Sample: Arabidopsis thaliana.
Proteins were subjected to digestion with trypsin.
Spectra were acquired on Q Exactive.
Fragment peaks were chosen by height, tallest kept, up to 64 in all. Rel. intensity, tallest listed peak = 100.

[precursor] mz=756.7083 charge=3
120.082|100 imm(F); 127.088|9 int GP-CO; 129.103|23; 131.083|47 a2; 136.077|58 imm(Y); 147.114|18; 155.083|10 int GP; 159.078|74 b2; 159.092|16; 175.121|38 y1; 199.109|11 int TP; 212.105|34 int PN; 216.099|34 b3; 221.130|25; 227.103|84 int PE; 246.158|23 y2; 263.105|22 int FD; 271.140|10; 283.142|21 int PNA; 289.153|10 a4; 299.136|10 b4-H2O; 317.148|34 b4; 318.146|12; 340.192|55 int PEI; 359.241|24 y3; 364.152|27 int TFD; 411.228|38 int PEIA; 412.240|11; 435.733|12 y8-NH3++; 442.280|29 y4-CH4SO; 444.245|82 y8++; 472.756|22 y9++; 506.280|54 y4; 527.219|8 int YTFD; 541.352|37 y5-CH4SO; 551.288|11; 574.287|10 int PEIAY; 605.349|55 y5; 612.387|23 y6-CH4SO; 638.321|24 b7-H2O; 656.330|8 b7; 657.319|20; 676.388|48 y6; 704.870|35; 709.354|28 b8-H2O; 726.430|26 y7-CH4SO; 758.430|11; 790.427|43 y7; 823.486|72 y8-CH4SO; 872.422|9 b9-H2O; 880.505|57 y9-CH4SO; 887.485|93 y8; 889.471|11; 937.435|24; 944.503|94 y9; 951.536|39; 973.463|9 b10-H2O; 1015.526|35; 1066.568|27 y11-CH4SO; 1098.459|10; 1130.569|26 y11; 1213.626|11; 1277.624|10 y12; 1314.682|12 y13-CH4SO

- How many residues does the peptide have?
  It contains 22 residues.

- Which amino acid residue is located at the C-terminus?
  Arginine, R.

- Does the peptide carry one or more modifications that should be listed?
  Yes, modified as follows: oxidation on M19.

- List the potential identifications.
  SAGTPEIAYTFDAGPNAVM[+15.9949]IAR
Posterior probability: 99%
Alternatives: none

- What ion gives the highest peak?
  You are looking at imm(F) at m/z 120.082, which corresponds to the immonium ion of phenylalanine.